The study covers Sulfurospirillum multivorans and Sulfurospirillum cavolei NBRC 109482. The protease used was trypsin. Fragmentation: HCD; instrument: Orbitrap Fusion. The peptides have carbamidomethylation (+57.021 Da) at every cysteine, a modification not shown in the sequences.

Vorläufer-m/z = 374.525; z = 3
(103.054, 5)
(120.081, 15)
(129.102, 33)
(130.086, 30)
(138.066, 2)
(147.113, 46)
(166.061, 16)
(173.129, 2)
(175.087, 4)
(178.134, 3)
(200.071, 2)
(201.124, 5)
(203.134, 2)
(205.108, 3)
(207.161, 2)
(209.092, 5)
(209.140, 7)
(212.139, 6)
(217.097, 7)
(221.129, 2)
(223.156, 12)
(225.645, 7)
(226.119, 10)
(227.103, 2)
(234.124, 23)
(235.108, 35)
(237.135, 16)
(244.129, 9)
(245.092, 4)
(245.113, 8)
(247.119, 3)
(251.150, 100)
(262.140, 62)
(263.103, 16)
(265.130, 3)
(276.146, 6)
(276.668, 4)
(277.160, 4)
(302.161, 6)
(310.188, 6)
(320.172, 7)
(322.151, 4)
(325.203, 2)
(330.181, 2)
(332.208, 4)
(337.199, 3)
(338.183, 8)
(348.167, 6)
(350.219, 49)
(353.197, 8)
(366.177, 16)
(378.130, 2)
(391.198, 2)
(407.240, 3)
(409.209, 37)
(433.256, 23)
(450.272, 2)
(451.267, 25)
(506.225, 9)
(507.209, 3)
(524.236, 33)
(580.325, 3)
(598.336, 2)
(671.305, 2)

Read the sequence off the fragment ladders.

The 3+ precursor ion, m/z 374.525, has neutral mass 1120.553 Da.

y ions, from the C-terminus, starting at water plus a proton (19.018):
y1 147.113: +128.095 = K
y2 262.140: +115.027 = D
y3 409.209: +147.069 = F
y4 524.236: +115.027 = D
y5 671.305: +147.069 = F
What is left from the last y ion to MH+: 450.26 = an unassigned stretch

The b series is read from the N-terminus and starts from a proton (1.007):
b2 251.150: +250.143 = a gap that fits H + L/I (order open)
b3 350.219: +99.069 = V
b4 451.267: +101.048 = T
b5 598.336: +147.069 = F

Reading, N- to C-terminus: <gap 250.143>VTFDFDK (unresolved stretches are given as masses).

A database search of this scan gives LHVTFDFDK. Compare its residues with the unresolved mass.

LH weighs 250.143, for the gap of 250.143.
Calculated mass 1120.555 Da; observed 1120.553 Da.

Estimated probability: 0.99
Identified fragments: 120.081: imm. F | 129.102: y1-H2O | 130.086: y1-NH3 | 147.113: y1 | 173.129: internal VT-CO | 201.124: internal VT | 205.108: y3++ | 209.140: internal HV-CO | 223.156: a2 | 235.108: internal FD-CO | 237.135: internal HV | 244.129: y2-H2O | 245.113: y2-NH3 | 251.150: b2 | 262.140: y2 | 263.103: internal FD | 320.172: internal HVT-H2O | 332.208: b3-H2O | 338.183: internal HVT | 350.219: b3 | 378.130: internal DFD | 391.198: y3-H2O | 409.209: y3 | 433.256: b4-H2O | 451.267: b4 | 506.225: y4-H2O | 507.209: y4-NH3 | 524.236: y4 | 580.325: b5-H2O | 598.336: b5 | 671.305: y5